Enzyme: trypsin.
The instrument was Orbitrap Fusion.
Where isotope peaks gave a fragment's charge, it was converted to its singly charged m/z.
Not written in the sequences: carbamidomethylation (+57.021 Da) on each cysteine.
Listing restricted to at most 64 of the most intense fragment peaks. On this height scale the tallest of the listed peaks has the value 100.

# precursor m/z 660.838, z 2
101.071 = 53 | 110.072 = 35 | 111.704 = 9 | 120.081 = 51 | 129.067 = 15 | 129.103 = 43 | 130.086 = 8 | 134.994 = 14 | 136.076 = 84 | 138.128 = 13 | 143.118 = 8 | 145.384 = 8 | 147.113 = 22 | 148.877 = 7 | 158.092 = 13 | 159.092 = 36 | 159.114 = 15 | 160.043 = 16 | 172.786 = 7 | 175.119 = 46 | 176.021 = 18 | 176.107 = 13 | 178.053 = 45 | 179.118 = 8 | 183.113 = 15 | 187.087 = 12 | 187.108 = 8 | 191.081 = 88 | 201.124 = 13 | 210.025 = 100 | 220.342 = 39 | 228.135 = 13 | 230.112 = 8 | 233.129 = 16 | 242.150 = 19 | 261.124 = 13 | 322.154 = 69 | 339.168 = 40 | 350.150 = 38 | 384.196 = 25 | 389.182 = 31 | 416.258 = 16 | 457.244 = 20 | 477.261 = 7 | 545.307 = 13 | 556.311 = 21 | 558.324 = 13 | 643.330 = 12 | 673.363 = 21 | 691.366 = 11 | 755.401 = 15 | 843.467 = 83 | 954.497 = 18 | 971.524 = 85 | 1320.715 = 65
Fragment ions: {"y8": 971.52, "imm(Y)": 136.08, "y7": 843.47, "a2": 322.15, "imm(Q)": 101.07, "y1": 175.12, "b2": 350.15, "imm(W)": 159.09, "y5": 673.36, "y8-NH3": 954.50, "y3": 416.26, "y1-NH3": 158.09, "y4": 545.31, "y8-H2O++": 477.26}
Likeliest peptide: YWQGLQEQIR (0.99)
Modifications: none
Theoretical neutral mass: 1319.6622 Da
Bonds covered: 6 of 9
Residues the ladder does not order: Y1-W2, G4-L5, Q8-I9